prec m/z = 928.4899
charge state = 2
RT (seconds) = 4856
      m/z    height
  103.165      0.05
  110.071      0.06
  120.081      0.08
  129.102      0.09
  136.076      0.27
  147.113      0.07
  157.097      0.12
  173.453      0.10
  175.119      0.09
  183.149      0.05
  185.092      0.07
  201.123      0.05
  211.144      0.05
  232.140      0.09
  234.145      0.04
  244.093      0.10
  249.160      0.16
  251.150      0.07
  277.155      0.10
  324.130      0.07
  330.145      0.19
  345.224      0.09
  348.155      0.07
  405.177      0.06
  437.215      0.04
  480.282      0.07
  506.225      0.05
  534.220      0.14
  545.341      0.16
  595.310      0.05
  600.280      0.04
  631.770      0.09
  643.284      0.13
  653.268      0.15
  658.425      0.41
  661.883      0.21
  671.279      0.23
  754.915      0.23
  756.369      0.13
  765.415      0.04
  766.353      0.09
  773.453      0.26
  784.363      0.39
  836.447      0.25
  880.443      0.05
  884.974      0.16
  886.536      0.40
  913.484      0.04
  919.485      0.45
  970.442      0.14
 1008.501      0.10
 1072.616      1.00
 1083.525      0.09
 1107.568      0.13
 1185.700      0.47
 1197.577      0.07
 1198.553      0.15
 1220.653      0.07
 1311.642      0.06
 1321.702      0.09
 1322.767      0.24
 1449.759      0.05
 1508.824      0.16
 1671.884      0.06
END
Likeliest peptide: SPYGEHLWLDISILGR
Est. probability: 0.99
Chemical formula: C86H130N22O24; Backbone bonds with an ion: 14 of 15; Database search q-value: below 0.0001; Protein match: Fumarate reductase flavoprotein subunit (frdA, A0AA86AJI6); Organism: Sulfurospirillum multivorans; Order not fixed by the main ion series: S12-I13
Annotation:
175.119: y1
232.140: y2
345.224: y3
545.341: y5
658.425: y6
773.453: y7
886.536: y8
1072.616: y9
1185.700: y10
1322.767: y11
661.883: y11²⁺
1508.824: y13
754.915: y13²⁺
1671.884: y14
836.447: y14²⁺
884.974: y15²⁺
185.092: b2
348.155: b3
405.177: b4
534.220: b5
671.279: b6
784.363: b7
970.442: b8
1083.525: b9
1198.553: b10
1311.642: b11
330.145: b3-H2O
653.268: b6-H2O
766.353: b7-H2O
157.097: a2
506.225: a5
643.284: a6
756.369: a7
919.485: p-H2O²⁺
201.123: internal IS
251.150: internal HL
324.130: internal GEH
437.215: internal GEHL
110.071: immonium H
136.076: immonium Y
Probably co-isolated: YLEGATLVQDAVDAYVK, 2+, precursor 927.98. Ions: y1 147.113, b2 277.155, y4 480.282, y5 595.310, y7 765.415, y8 880.443, y9 1008.501, y10 1107.568, y11 1220.653, y12 1321.702, y14 1449.759

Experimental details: The study covers Sulfurospirillum multivorans and Sulfurospirillum cavolei NBRC 109482. The digestion used trypsin. Tandem mass spectra were obtained on Orbitrap Fusion by means of HCD fragmentation.